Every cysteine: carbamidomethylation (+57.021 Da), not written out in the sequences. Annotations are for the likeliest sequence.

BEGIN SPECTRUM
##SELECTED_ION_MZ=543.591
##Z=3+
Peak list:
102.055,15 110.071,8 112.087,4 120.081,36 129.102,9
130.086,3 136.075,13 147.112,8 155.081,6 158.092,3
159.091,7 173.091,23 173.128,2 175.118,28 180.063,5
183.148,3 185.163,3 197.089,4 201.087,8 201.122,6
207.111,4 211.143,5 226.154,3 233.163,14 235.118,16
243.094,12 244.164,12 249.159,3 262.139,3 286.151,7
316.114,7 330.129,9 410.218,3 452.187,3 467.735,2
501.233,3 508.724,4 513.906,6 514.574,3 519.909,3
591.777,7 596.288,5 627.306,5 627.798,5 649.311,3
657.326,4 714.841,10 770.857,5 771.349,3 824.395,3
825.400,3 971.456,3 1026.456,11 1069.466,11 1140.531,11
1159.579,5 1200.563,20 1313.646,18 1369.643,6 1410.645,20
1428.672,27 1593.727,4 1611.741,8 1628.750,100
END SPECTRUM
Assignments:
  175.118 y1
  452.187 y7(2+)
  508.724 y8(2+)
  1200.563 y10
  1313.646 y11
  657.326 y11(2+)
  1428.672 y12
  714.841 y12(2+)
  519.909 y13(3+)
  201.087 b2
  316.114 b3
  158.092 y1-17
  1069.466 y9-18
  591.777 y10-18(2+)
  173.091 a2
  1628.750 precursor
  102.055 imm. E
  112.087 imm. R-17
  136.075 imm. Y
Suggested sequence: AEDIIAIAQQAYER plus a calcium ion in place of two protons (+37.947 Da), site not determined, speculative

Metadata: The proteins had been digested by trypsin. Recorded on Q Exactive. These are deconvoluted peaks, so an ion of higher charge, the precursor included, can appear at its 1+ m/z.